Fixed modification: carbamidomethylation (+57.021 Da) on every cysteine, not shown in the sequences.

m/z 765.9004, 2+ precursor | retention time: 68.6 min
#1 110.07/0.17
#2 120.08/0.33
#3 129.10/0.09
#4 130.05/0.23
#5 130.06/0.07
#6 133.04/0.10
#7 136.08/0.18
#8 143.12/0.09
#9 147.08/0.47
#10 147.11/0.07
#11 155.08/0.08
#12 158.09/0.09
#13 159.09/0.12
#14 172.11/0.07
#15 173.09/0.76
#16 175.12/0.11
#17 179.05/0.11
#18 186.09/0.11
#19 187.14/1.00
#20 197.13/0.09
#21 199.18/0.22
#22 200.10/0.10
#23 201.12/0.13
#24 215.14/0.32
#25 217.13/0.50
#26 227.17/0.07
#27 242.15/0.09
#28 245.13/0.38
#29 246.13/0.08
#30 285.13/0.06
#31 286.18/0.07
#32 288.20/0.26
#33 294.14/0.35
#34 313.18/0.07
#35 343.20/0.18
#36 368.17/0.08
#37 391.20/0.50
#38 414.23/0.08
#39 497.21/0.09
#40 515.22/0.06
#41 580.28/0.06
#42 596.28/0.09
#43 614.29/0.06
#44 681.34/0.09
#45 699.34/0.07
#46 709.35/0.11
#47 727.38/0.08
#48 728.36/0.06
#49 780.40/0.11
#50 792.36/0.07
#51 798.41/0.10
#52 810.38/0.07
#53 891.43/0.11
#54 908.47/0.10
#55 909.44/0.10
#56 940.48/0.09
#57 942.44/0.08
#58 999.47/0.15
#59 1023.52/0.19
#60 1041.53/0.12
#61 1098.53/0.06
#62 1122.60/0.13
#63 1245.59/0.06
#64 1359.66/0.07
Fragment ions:
110.07,immonium H
120.08,immonium F
130.05,y1-NH3
147.08,y1
172.11,int. QA-CO
187.14,a2
197.13,b2-H2O
200.10,int. QA
201.12,int. TV
215.14,b2
217.13,int. PF-CO
242.15,int. LQ
245.13,int. PF
285.13,int. FH
294.14,y2
313.18,int. LQA
343.20,b3
391.20,y3
414.23,b4
728.36,y6
940.48,b8
1023.52,b9-H2O
1041.53,b9
1122.60,b10-H2O
Plausible peptides: {"TLQALEFHTVPFQ": "confident, 99%"}
Theoretical neutral mass: 1529.7878 Da
Precursor error: -1.0 ppm
Intensity explained: 56%
Source protein: Galectin-3-binding protein (LGALS3BP, Q08380)
Protein's organism: Homo sapiens
Precursor neutral mass: 1529.786 Da
Order taken from the database: T1-L2, L5-F7

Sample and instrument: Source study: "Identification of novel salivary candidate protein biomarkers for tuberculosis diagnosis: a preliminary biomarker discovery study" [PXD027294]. The material is from Homo sapiens. The sample: material: saliva. The peptides result from digestion with trypsin. Mass spectrometer: Q Exactive. Fragmentation method: HCD.